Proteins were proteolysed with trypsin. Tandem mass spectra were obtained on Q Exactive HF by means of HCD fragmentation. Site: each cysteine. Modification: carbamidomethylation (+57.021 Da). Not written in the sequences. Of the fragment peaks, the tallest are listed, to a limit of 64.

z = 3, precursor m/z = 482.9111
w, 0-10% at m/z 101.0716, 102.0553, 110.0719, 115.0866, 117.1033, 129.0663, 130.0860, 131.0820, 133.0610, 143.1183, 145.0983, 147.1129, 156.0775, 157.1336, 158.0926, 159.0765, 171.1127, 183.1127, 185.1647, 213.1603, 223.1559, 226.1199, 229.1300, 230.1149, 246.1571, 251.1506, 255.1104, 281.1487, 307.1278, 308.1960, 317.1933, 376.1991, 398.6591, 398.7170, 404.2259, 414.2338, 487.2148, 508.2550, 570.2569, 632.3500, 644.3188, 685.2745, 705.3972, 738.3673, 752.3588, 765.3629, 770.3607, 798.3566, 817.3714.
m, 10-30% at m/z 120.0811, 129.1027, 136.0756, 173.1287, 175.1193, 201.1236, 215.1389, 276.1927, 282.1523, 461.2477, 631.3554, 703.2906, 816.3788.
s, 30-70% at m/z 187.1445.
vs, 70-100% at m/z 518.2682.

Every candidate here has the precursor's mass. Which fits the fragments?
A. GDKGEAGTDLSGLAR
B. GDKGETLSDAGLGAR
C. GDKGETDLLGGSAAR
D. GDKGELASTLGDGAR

C: GDKGETDLLGGSAAR. Matches (b and y ions) = 3 for A, 3 for B, 10 for C and 3 for D.

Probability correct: 99%
Peak identities:
ion	m/z
y1	175.1193
y2	246.1571
y3	317.1933
y4	404.2259
y5	461.2477
y6	518.2682
y7	631.3554
b5	487.2148
b7	703.2906
b8	816.3788
y1-17	158.0926
y2-17	229.1300
b6-18	570.2569
b7-18	685.2745
b8-18	798.3566
internal-SAA	230.1149
imm(E)	102.0553